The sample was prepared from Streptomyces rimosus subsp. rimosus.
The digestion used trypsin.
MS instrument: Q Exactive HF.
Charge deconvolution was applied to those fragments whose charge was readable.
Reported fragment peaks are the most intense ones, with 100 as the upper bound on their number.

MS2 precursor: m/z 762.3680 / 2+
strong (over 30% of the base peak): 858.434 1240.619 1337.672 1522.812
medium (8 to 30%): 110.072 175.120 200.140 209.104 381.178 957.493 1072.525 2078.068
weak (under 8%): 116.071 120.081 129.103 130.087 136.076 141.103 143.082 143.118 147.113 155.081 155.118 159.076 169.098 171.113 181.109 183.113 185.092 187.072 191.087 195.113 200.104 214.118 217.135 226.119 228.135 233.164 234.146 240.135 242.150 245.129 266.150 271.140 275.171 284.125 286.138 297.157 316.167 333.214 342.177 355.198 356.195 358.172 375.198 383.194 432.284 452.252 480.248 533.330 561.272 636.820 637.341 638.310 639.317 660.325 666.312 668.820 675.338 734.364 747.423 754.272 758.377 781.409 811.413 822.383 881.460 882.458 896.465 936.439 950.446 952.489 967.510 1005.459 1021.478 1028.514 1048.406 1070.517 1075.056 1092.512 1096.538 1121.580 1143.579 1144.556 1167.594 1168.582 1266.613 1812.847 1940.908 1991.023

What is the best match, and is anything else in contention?
DAPPADVPSLGEAER (very high)

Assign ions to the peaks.
  175.12 y1+
  375.20 y3+
  858.43 y8+
  957.49 y9+
  1072.53 y10+
  1143.58 y11+
  1240.62 y12+
  1337.67 y13+
  187.07 b2+
  284.13 b3+
  381.18 b4+
  666.31 b7+
  358.17 y3-NH3+
  159.08 a2+
  141.10 int(AP-CO)
  143.12 int(LG-CO)
  169.10 int(AP)
  171.11 int(LG)
  185.09 int(PS)
  195.11 int(PP)
  266.15 int(APP)
  286.14 int(ADV)
  355.20 int(PSLG)
  383.19 int(PADV)
  480.25 int(PPADV)